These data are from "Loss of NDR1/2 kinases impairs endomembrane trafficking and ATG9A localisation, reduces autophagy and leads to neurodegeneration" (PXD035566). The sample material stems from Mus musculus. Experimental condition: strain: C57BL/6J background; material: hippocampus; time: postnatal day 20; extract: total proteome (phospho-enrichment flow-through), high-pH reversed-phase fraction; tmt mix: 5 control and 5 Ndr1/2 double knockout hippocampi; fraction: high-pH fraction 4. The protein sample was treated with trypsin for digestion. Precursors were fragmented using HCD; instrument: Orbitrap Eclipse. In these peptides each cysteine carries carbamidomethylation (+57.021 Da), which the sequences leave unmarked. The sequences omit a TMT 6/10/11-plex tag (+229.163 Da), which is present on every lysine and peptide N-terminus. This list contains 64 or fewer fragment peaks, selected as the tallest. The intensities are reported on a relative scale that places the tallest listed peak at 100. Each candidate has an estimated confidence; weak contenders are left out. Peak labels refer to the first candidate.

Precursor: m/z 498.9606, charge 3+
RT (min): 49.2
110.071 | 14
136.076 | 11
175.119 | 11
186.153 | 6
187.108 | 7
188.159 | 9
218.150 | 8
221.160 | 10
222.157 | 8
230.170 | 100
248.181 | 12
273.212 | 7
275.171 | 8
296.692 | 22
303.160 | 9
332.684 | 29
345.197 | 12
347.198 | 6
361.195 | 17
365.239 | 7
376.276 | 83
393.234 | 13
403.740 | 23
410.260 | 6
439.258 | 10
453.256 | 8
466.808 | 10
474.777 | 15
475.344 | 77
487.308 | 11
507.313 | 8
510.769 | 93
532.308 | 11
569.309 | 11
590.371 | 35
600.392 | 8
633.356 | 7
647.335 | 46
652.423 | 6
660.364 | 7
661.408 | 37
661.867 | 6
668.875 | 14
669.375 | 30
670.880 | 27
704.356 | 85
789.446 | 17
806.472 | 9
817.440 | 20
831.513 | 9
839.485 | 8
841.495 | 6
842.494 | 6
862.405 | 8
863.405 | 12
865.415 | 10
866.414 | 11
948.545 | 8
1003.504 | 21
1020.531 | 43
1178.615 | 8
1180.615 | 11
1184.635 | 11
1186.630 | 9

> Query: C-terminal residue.
The residue is lysine (K).

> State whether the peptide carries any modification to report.
No reportable modification.

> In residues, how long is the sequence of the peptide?
Peptide length = 9 residues.

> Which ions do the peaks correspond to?
mz,ion
376.276,y1
475.344,y2
590.371,y3
661.408,y4
831.513,y6
393.234,b1
275.171,b2^2+
332.684,b3^2+
361.195,b4^2+
453.256,b6^2+
1020.531,b7
510.769,b7^2+
532.308,b2-17
647.335,b3-17
704.356,b4-17
817.440,b5-17
1003.504,b7-17
365.239,a1
136.076,imm. Y
230.170,whole tag

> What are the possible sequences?
YRDGIADVK - secure

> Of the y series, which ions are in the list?
y1, y2, y3, y4 and y6.

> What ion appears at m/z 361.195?
The signal at m/z 361.195 is annotated b4^2+: the first 4 residues (YRDG), charge 2+.

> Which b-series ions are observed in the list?
b1, b2, b3, b4, b6 and b7.